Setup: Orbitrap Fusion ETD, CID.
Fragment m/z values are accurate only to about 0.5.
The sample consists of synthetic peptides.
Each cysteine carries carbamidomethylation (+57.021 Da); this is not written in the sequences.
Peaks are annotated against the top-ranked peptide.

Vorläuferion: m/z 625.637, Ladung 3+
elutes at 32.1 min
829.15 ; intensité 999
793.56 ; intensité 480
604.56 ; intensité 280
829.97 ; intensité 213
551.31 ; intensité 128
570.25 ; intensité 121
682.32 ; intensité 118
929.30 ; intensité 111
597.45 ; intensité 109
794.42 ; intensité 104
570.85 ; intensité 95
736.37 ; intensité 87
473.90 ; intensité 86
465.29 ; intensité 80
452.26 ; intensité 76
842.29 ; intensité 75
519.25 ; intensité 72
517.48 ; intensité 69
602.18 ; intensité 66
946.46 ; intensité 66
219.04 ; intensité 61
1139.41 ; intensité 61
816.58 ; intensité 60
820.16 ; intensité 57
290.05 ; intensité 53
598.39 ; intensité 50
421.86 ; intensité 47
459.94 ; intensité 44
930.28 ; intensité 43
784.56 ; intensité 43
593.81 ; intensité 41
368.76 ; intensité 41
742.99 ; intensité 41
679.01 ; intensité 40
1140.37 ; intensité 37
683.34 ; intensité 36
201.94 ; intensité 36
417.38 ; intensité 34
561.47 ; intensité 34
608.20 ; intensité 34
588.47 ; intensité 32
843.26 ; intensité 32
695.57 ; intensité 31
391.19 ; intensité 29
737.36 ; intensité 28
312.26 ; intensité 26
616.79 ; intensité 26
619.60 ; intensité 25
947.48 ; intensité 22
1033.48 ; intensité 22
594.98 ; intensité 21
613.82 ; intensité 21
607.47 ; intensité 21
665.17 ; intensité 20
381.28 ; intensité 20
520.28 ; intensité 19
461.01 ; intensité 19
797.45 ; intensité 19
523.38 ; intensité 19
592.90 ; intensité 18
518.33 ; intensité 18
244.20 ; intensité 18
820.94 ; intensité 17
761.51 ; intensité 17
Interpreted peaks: 219.04: b(2), 290.05: b(3), 312.26: b(6)++, 368.76: b(7)++, 391.19: y(3), 417.38: b(8)++, 473.90: b(9)++, 519.25: y(4), 520.28: y(4) iso1, 570.25: y(9)++, 597.45: b(11)++, 679.01: b(12)++, 682.32: y(5), 683.34: y(5) iso1, 736.37: b(7), 737.36: b(7) iso1, 742.99: b(13)++, 793.56: y(13)++, 829.15: y(14)++, 842.29: y(6), 843.26: y(6) iso1, 929.30: y(7), 930.28: y(7) iso1, 946.46: b(9), 947.48: b(9) iso1, 1033.48: b(10), 1139.41: y(9), 1140.37: y(9) iso1
Best match: AM(ox)APVHLPLSCYQM(ox)PK
Confidence: very strong, 99%
Also possible: none
Formula: C82H131N21O23S3
Monoisotopic mass: 1873.8889 Da
Explained intensity: 61%
Cleavages seen: 10 of 15
Precursor neutral mass: 1873.889 Da
Order taken from the database: A1-M2, P4-H6, M14-K16